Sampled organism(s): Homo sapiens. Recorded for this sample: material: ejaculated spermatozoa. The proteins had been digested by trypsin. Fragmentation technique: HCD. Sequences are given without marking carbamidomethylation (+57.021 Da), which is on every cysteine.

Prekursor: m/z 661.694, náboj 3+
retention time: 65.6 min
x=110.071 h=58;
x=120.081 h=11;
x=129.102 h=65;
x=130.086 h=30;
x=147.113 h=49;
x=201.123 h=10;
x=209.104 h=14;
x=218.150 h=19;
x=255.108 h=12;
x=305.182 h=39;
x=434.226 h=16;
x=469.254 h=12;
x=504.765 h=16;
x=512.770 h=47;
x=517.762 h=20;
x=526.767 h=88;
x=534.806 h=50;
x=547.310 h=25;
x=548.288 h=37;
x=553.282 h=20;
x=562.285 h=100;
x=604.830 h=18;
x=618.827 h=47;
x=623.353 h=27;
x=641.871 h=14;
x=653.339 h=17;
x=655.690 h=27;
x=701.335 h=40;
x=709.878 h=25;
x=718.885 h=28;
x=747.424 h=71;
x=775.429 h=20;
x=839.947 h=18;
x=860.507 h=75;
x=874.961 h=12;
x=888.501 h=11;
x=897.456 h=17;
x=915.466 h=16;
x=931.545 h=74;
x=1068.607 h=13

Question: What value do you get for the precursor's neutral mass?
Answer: 1982.060 Da [(m/z − 1.00728) × 3].

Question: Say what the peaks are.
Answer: b9++ 562.285, b8++ 526.767, y8+ 860.507, y9+ 931.545, y7+ 747.424, y1-H2O+ 129.102, imm(H) 110.071, y10++ 534.806, y1+ 147.113, b10++ 618.827, b5+ 701.335, y3+ 305.182, y1-NH3+ 130.086, b12++ 718.885, prec-H2O+++ 655.690, y16+++ 623.353, b12-H2O++ 709.878, y5+ 547.310, b13++ 775.429, b8-H2O++ 517.762, b9-H2O++ 553.282, y2+ 218.150, b14++ 839.947, b11-H2O++ 653.339, b7-H2O+ 897.456, y4+ 434.226, b7+ 915.466, y12++ 641.871, y4-NH3++ 209.104, y10+ 1068.607, b2-NH3+ 255.108, y2-NH3+ 201.123

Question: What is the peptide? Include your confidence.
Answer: DRWKDLTHAISILESAK [secure]